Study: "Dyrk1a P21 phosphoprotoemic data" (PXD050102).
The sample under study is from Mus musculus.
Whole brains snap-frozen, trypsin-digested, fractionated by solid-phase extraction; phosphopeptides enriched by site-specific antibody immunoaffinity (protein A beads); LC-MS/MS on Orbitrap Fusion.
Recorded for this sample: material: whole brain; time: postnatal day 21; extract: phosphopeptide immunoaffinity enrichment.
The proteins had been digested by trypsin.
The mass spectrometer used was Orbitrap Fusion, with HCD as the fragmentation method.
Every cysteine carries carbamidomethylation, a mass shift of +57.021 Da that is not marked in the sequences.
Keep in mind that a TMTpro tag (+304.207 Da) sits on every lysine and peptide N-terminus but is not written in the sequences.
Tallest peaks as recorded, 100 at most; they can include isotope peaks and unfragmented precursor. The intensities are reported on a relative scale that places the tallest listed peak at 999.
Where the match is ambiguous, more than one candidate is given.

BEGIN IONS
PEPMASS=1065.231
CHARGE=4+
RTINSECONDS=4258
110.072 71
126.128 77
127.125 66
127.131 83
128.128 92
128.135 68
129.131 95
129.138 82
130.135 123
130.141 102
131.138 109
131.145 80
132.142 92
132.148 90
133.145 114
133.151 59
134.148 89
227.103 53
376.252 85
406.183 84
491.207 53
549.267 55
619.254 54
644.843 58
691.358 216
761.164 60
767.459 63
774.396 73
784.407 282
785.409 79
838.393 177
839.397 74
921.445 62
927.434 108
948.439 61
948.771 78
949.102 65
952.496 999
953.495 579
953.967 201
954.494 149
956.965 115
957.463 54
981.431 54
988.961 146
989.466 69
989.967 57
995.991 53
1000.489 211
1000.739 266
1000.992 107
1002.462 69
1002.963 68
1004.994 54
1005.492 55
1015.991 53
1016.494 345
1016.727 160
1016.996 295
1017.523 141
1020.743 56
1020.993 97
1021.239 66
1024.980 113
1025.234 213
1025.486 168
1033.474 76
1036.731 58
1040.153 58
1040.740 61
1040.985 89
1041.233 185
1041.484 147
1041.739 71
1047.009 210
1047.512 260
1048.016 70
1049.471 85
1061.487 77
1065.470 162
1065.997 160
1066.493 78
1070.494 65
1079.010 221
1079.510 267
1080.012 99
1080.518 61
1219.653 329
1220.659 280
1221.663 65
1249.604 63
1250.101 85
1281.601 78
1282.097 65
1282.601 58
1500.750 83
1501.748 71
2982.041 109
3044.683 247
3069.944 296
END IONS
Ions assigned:
784.407: y7
952.496: y9 +PA
1219.653: y12 +PGL
1002.462: y20(2+)
376.252: b1 +A
691.358: b4 +AED
838.393: b5 +M[+15.9949]
988.961: b15(2+)
644.843: y13-H3PO4(2+)
1500.750: y15-H3PO4
774.396: b5-CH4SO
1000.489: b7-CH4SO
1079.010: b17-H3PO4(2+)
1281.601: b22-H3PO4(2+)
1040.740: prec-H3PO4(4+)
406.183: int PGGGH
110.072: immonium H
126.128: reporter ion
127.125: reporter ion
127.131: reporter ion
128.128: reporter ion
128.135: reporter ion
129.131: reporter ion
129.138: reporter ion
130.135: reporter ion
130.141: reporter ion
131.138: reporter ion
131.145: reporter ion
132.142: reporter ion
132.148: reporter ion
133.145: reporter ion
133.151: reporter ion
134.148: reporter ion
785.409: y7 13C
839.397: b5 13C
953.495: y9 13C
954.494: y9 13C2
989.466: b15(2+) 13C
989.967: b15(2+) 13C2
1002.963: y20(2+) 13C
1040.985: prec-H3PO4(4+) 13C
1041.233: prec-H3PO4(4+) 13C2
1041.484: prec-H3PO4(4+) 13C3
1079.510: b17-H3PO4(2+) 13C
1080.012: b17-H3PO4(2+) 13C2
1080.518: b17-H3PO4(2+) 13C3
1220.659: y12 13C
1221.663: y12 13C2
1282.097: b22-H3PO4(2+) 13C
1282.601: b22-H3PO4(2+) 13C2
1501.748: y15-H3PO4 13C
Hits:
1) AAEDM[+15.9949]PEAEQDLERAPT[+79.9663]PGGGHPDS[+79.9663]PGLPAPAGQQQR: probable
Modified residues: oxidation on M5, phosphorylation on T17 and phosphorylation on S25 | Monoisotopic mass: 4256.8796 Da | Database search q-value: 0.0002 | From protein: Amyloid-beta A4 precursor protein-binding family A member 1 (Apba1, B2RUJ5) | Order taken from the database: A2-D4, P6-A15, P16-T17, P18-S25, P26-L28, P29-A30, P31-R37